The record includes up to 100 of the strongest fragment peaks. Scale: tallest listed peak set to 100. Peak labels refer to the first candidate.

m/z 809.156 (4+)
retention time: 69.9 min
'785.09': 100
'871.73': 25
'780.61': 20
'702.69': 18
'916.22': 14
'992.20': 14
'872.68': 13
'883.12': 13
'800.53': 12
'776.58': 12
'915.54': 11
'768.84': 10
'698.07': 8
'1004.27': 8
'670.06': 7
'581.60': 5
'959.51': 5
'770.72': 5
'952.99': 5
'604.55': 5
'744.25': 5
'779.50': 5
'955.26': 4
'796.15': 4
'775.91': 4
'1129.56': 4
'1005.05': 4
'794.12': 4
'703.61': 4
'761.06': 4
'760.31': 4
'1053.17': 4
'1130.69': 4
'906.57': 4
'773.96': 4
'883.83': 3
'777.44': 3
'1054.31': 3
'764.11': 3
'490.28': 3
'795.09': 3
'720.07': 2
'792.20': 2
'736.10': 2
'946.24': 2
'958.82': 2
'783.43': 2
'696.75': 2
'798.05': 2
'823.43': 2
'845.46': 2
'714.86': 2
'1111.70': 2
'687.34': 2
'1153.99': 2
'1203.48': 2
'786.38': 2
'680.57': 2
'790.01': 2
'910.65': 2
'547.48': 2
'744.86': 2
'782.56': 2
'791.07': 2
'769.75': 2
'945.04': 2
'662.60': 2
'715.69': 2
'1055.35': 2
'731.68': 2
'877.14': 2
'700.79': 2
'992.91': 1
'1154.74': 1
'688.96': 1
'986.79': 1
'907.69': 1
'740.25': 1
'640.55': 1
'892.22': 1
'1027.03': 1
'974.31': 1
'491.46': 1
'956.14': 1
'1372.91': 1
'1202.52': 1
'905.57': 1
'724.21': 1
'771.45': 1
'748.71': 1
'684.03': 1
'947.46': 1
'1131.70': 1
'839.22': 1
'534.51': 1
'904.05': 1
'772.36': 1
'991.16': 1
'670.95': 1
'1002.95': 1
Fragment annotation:
* 783.43 = y7
* 779.50 = y14^2+
* 871.73 = y16^2+ +PS
* 1053.17 = y19^2+ +PVS(+79.97)
* 702.69 = y19^3+
* 915.54 = y25^3+
* 992.20 = y27^3+ +TQ
* 490.28 = b4
* 698.07 = b13-98^2+
* 883.12 = y24^3+ or y25-98^3+
* 1004.27 = y19-98^2+ or y18^2+
* 785.09 = prec-98^4+
Rank 1: YPTQPDKPTTPVS(+79.97)PSASRPSLYTGSHLLR (prob. 95%)
PTMs: phosphorylation on S13; Theoretical neutral mass: 3232.5918 Da; Bonds covered: 6 of 28; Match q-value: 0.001; Source protein: Protein phosphatase 1 regulatory subunit 12B (Ppp1r12b, Q8BG95); Observed mass: 3232.595 Da

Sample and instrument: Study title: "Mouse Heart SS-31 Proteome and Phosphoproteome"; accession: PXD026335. Sample from Mus musculus. Conditions of this sample: material: heart; extract: phosphopeptide enrichment (Fe-IMAC); method: LTQ Orbitrap Velos, CID ion trap MS/MS. Proteolytic enzyme: trypsin. How were the ions fragmented? By CID. The fragment scans are low resolution (about ±0.5 m/z).